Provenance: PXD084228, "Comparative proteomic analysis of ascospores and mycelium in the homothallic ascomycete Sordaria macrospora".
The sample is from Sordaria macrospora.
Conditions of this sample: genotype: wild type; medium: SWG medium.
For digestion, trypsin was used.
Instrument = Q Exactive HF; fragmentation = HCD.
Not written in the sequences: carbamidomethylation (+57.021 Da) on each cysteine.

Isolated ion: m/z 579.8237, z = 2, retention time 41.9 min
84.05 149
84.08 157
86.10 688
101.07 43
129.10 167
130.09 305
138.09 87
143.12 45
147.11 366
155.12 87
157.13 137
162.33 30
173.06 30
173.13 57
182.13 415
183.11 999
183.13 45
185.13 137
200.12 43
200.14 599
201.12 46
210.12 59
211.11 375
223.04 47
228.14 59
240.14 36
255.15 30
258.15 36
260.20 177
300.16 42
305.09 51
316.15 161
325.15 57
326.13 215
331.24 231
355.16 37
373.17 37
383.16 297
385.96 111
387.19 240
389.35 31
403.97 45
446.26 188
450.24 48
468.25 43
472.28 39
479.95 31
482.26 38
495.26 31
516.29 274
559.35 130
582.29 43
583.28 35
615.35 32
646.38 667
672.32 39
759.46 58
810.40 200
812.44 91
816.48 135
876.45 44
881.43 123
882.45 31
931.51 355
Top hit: QVDGLSLDAIK
How sure: confident, 99%
PTMs: none
Precursor mass error: +3.1 ppm
Protein: arginine--tRNA ligase (SMACR_08028, A0A8S8ZRE2)
Measured neutral mass: 1157.633 Da
Order not shown by the fragments: Q1-V2
Peak assignments: 183.11: int(LS-H2O), 86.10: imm. L/I, 646.38: y6, 200.14: a2, 211.11: b2-NH3, 147.11: y1, 931.51: y9, 130.09: y1-NH3, 383.16: b4-NH3, 387.19: int(SLDA), 331.24: y3, 326.13: b3-NH3, 810.40: b8-H2O, 446.26: y4, 260.20: y2, 129.10: y1-H2O, 316.15: int(SLD), 84.08: imm. K-NH3, 84.05: imm. Q-NH3, 157.13: int(AI-CO), 185.13: int(AI), 816.48: y8, 559.35: y5, 881.43: b9-H2O, 210.12: b2-H2O, 228.14: b2, 759.46: y7, 325.15: b3-H2O, 173.13: int(LS-CO), 201.12: int(LS), 101.07: a1, 582.29: b6-H2O, 300.16: int(LDA), 240.14: int(GLS-H2O), 258.15: int(GLS), 583.28: b6-NH3, 495.26: b5-H2O, 173.06: int(DG)